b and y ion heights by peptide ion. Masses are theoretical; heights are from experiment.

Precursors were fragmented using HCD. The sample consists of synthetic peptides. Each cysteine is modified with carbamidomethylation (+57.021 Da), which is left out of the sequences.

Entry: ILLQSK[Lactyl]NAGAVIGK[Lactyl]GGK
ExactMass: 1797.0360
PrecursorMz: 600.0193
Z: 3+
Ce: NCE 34
mz_array: [147.113,204.134,227.175,261.156,316.192,340.259,365.727,435.258,461.272,468.318,470.777,499.287,518.293,534.806,555.350,631.377,730.446,755.466,801.483,858.504,869.509,929.541,997.568,1043.584,1068.605,1167.673,1330.733]
intensity_array: [97,57,357,316,86,64,23,42,171,71,76,56,999,27,19,986,366,44,152,348,94,68,88,57,79,14,20]
ion: ["y1","y2","b2","y3","y6^2+","b3","y7^2+","b7^2+","y4","b4","b8^2+","b9^2+","y5","b10^2+","b5","y6","y7","b6","y8","y9","b7","y10","b9","y11","b10","b11","y13"]

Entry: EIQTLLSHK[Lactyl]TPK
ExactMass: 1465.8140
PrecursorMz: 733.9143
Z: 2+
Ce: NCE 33
mz_array: [147.113,243.134,244.166,345.213,371.193,385.214,441.756,472.240,498.298,545.329,548.822,585.324,612.851,669.393,682.388,698.408,769.420,882.504,995.588,1096.636,1122.615,1223.663,1224.695]
intensity_array: [169,160,768,242,258,31,63,252,51,282,75,87,196,59,341,68,857,999,583,824,101,205,355]
ion: ["y1","b2","y2","y3","b3","y6^2+","y7^2+","b4","y8^2+","y4","y9^2+","b5","y10^2+","y11^2+","y5","b6","y6","y7","y8","y9","b9","b10","y10"]

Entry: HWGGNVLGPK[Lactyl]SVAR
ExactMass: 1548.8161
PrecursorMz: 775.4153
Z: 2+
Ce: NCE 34
mz_array: [175.119,246.156,324.146,345.224,381.167,432.257,552.231,651.300,706.886,729.425,764.384,786.447,821.405,899.531,998.599,1112.642,1169.664,1226.685,1412.765]
intensity_array: [187,22,578,23,32,53,40,72,17,90,44,380,20,310,68,31,138,999,331]
ion: ["y1","y2","b2","y3","b3","y4","b5","b6","y13^2+","y6","b7","y7","b8","y8","y9","y10","y11","y12","y13"]

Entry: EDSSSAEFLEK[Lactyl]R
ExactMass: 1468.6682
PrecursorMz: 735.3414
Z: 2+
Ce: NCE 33
mz_array: [175.119,245.077,332.109,375.235,504.278,577.210,617.362,706.253,764.430,893.473,964.510,1051.542,1138.574,1225.606,1340.633]
intensity_array: [232,253,74,488,460,41,563,21,999,986,814,734,379,370,27]
ion: ["y1","b2","b3","y2","y3","b6","y4","b7","y5","y6","y7","y8","y9","y10","y11"]

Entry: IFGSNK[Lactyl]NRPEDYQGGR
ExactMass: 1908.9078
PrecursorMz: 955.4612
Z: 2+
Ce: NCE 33
mz_array: [175.119,232.140,261.160,289.162,318.181,580.284,695.311,696.337,753.358,921.406,989.516,1215.612,1330.639]
intensity_array: [175,52,96,116,45,999,147,58,43,446,136,119,766]
ion: ["y1","y2","b2","y3","b3","y5","y6","y11^2+","y12^2+","y8","b8","b10","b11"]

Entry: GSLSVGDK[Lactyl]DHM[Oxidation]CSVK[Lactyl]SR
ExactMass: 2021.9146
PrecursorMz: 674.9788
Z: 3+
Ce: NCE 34
mz_array: [145.061,175.119,258.145,262.151,345.177,462.267,561.336,648.367,790.346]
intensity_array: [108,999,218,199,204,181,139,238,252]
ion: ["b2","y1","b3","y2","b4","y3","y4","y5","y12^2+"]